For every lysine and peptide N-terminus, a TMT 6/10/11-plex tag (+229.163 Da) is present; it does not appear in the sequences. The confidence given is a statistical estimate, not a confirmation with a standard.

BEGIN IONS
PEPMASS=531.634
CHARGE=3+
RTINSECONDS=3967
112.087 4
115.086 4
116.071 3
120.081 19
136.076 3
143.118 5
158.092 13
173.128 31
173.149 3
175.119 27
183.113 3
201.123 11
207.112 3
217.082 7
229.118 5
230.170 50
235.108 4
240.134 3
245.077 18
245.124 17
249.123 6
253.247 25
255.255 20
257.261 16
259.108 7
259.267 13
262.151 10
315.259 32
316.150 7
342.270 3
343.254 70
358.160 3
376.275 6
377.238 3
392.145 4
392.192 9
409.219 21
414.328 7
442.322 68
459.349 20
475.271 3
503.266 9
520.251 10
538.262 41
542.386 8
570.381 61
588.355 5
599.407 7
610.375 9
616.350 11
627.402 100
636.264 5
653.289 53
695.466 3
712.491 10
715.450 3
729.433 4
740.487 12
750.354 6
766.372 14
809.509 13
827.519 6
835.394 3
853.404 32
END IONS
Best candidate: IVQGLSIDEFSR, 99%
Modifications: only the fixed ones
Theoretical neutral mass: 1591.8773 Da
Peaks accounted for: {"imm(R-NH3)": 112.087, "imm(F)": 120.081, "y1-NH3": 158.092, "int(LS-CO)": 173.128, "y1": 175.119, "int(LS-H2O)": 183.113, "int(LS)": 201.123, "int(FS-CO)": 207.112, "int(DE-CO)": 217.082, "int(ID)": 229.118, "cleaved tag": 230.170, "int(FS)": 235.108, "int(DE)": 245.077, "y2-NH3": 245.124, "y2": 262.151, "a1": 315.259, "int(SID)": 316.150, "b1": 343.254, "int(IDE)": 358.160, "int(DEF)": 392.145, "y3-NH3": 392.192, "y3": 409.219, "a2": 414.328, "b2": 442.322, "y4-H2O": 520.251, "y4": 538.262, "a3": 542.386, "b3": 570.381, "a4": 599.407, "b4-NH3": 610.375, "b4": 627.402, "y5-NH3": 636.264, "y5": 653.289, "a5": 712.491, "b5": 740.487, "y6": 766.372, "b6-H2O": 809.509, "b6": 827.519, "y7-H2O": 835.394, "y7": 853.404}

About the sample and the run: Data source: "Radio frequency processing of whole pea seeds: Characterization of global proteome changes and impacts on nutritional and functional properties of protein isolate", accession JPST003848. Derived from Lathyrus oleraceus subsp. oleraceus. Recorded for this sample: material: seed protein isolate. Proteolytic enzyme: trypsin. The instrument in this experiment was Q Exactive.